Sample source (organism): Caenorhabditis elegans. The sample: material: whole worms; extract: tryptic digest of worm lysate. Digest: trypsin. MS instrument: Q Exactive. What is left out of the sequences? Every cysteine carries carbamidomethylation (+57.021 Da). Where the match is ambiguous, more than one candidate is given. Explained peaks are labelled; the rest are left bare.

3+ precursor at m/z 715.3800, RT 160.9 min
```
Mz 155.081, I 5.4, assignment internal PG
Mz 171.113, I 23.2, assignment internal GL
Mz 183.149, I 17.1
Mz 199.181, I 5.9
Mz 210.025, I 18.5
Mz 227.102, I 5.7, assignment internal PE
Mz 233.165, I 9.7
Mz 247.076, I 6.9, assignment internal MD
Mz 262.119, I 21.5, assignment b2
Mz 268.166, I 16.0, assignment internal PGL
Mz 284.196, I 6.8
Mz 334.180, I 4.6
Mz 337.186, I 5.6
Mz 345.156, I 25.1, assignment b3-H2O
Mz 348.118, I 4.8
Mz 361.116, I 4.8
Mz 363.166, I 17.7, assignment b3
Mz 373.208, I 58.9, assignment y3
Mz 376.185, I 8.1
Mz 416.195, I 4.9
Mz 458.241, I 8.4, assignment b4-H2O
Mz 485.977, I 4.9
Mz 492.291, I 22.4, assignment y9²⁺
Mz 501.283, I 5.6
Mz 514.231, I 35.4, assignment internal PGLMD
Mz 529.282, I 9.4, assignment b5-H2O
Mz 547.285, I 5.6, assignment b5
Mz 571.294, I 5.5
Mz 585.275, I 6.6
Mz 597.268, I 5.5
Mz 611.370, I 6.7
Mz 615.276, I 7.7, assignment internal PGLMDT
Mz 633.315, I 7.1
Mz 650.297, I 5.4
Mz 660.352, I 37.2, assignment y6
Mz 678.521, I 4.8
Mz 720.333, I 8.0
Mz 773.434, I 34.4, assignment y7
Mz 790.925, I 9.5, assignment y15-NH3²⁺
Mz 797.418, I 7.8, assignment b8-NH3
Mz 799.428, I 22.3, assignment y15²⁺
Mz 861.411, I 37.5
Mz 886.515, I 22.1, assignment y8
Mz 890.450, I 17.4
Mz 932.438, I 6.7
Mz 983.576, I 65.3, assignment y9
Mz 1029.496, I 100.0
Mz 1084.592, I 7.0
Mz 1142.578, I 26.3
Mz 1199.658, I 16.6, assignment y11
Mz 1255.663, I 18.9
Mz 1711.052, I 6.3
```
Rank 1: FNTIAPGLMDTPLLSSLPEK, probability 0.90
Modified residues: none; Chemical formula: C97H158N22O30S; Monoisotopic mass: 2143.1235 Da; Precursor mass error: -2.5 ppm; Backbone bonds with an ion: 9 of 19; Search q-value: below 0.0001; Protein's organism: Caenorhabditis elegans; Stretches of unproven order: F1-N2, I4-A5, P6-M9, D10-T11, S15-L17, P18-K20